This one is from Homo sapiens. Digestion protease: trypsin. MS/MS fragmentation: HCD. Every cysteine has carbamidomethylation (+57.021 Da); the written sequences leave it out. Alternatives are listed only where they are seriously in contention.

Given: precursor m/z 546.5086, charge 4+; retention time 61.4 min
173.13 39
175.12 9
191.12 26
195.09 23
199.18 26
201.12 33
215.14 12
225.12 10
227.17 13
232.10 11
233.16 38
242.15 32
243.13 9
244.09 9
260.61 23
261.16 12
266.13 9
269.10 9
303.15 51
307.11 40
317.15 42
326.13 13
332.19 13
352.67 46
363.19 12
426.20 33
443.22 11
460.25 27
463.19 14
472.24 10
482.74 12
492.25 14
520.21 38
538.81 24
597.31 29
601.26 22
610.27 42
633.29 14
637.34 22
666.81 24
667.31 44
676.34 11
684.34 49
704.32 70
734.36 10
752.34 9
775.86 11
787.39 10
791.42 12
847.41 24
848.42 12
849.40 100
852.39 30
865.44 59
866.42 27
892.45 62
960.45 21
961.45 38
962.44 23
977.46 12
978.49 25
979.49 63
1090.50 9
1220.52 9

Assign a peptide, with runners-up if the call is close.
1. GHMHGLAFLEENYSHQNAK, very strong, 99%

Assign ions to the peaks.
704.32 [b7], 684.34 [y6], 352.67 [b7++], 667.31 [y6-NH3], 610.27 [y10++], 317.15 [b6++], 961.45 [y8], 233.16 [int. FL-CO], 520.21 [b5], 426.20 [b8++], 201.12 [y2-NH3], 242.15 [int. GLA], 852.39 [y15-NH3++], 597.31 [y5], 460.25 [y4], 847.41 [y7], 666.81 [y11++], 195.09 [b2], 260.61 [b5++], 601.26 [y10-H2O++], 463.19 [b4], 633.29 [b6], 326.13 [b3], 332.19 [y3], 215.14 [int. LE-CO], 261.16 [int. FL], 482.74 [b9++], 232.10 [b4++], 775.86 [y13++], 443.22 [y4-NH3], 225.12 [int. LE-H2O], 243.13 [int. LE], 266.13 [int. HQ], 244.09 [int. EN], 1090.50 [y9], 269.10 [int. HM]

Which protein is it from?
PHD finger protein 20 (PHF20, Q9BVI0), residues 719 to 737.

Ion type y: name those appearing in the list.
y3, y4, y5, y6, y7, y8, y9, y10, y11 and y13.

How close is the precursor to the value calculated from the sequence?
+1.8 ppm, based on a calculated m/z of 546.5076.

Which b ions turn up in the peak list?
b2, b3, b4, b5, b6, b7, b8 and b9.